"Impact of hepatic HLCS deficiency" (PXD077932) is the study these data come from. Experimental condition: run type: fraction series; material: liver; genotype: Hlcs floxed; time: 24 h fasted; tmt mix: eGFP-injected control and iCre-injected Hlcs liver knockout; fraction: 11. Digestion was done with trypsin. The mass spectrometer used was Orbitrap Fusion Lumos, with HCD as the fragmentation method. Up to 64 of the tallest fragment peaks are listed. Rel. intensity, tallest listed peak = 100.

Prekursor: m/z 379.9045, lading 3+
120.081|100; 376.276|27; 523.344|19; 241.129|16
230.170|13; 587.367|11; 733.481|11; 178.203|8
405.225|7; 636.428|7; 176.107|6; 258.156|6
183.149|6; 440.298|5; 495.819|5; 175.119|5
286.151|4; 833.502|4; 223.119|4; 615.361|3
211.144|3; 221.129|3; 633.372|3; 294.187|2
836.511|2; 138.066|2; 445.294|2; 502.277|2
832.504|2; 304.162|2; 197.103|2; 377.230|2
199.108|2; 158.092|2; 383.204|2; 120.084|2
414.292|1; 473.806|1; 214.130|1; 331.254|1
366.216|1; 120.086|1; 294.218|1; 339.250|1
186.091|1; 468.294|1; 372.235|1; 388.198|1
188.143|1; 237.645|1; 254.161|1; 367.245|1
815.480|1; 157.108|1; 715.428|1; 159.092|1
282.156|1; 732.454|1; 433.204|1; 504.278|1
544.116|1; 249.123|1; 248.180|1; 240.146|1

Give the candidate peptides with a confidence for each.
1) FTRPLFK(+229.16) - near certain, 99%

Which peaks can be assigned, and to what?
- 120.081: imm F
- 376.276: y1
- 523.344: y2
- 230.170: intact tag
- 587.367: a5
- 733.481: y4
- 405.225: b3
- 636.428: y3
- 258.156: internal TR
- 183.149: internal PL-CO
- 495.819: y6(2+)
- 615.361: b5
- 211.144: internal PL
- 221.129: a2
- 445.294: y5(2+)
- 502.277: b4
- 377.230: a3
- 468.294: internal TRPL
- 388.198: b3-NH3
- 254.161: internal RP
- 367.245: y4(2+)
- 249.123: b2
- 240.146: internal TR-H2O

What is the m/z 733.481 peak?
m/z 733.481 is y4: the last 4 residues (PLFK), charge 1+.

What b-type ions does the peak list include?
b2, b3, b4 and b5.

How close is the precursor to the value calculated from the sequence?
Theory gives m/z 379.9042; the error is then +0.7 ppm.